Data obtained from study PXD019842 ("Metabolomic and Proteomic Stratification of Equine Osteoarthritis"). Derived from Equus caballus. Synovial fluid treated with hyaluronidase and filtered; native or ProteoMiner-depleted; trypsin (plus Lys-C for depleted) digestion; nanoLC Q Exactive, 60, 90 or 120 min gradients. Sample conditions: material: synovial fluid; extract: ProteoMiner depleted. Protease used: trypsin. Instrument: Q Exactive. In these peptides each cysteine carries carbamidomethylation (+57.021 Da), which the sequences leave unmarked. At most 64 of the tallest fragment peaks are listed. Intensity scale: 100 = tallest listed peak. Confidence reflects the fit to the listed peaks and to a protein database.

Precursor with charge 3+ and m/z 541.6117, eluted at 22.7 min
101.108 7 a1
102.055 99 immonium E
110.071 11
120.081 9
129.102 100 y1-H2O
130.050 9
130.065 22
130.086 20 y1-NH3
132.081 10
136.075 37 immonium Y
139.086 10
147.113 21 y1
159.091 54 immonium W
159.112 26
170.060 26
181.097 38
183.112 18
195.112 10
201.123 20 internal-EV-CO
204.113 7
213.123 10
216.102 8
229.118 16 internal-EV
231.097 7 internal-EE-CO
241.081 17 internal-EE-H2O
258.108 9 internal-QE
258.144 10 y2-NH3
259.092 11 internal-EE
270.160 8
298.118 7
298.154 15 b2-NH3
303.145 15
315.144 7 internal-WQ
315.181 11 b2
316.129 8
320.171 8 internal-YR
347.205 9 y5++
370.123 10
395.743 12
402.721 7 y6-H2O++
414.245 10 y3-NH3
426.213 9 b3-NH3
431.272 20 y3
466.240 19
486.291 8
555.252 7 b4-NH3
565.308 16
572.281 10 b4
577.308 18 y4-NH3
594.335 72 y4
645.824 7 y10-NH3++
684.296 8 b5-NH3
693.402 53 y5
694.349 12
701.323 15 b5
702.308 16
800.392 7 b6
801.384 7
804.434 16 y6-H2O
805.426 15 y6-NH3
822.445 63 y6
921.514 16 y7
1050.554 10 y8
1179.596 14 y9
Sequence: KWQEEVEVYRQK as its M+1 isotope
Confidence in the match: moderate
Competing matches: KWQ(deam)EEVEVYRQK - very weak
A deamidated peptide is hard to tell from a heavier isotope of the unmodified one.
Protein match: Apolipoprotein A-I (APOA1, A0A9L0RR06)
Position in protein: 130-141
Species: Equus caballus